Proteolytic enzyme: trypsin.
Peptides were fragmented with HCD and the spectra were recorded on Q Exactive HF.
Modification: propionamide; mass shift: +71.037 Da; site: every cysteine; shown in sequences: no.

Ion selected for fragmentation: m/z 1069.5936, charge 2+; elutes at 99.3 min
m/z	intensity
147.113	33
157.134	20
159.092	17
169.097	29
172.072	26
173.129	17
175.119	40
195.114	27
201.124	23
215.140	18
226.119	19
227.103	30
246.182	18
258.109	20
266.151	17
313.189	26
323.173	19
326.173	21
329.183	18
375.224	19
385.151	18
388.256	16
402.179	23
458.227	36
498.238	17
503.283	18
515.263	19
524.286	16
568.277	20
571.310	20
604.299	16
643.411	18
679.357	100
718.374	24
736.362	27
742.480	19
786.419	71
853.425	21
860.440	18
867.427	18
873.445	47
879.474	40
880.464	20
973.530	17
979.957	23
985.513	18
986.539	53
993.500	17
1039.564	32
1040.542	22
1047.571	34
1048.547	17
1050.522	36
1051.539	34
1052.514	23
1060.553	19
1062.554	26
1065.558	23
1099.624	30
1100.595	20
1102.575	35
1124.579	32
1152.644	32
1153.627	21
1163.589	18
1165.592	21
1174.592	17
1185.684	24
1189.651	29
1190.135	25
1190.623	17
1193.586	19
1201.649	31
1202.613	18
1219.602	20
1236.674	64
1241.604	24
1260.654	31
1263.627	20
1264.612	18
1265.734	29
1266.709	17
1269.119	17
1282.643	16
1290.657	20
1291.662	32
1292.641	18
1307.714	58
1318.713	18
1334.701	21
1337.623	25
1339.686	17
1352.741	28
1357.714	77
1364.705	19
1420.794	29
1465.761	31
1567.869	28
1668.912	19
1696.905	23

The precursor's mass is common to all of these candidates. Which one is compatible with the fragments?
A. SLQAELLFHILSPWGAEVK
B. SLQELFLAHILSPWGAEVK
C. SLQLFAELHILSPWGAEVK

Answer: B
Ion matches (b and y): 15 for A, 21 for B and 16 for C.

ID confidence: 99%
Identified fragments:
  147.11 y1
  246.18 y2
  375.22 y3
  503.28 y5
  786.42 y7
  873.45 y8
  986.54 y9
  1099.62 y10
  1236.67 y11
  1307.71 y12
  1420.79 y13
  1567.87 y14
  201.12 b2
  329.18 b3
  458.23 b4
  571.31 b5
  718.37 b6
  1039.56 b9
  1152.64 b10
  1265.73 b11
  1352.74 b12
  173.13 a2
  258.11 int GAE
  159.09 Imm-W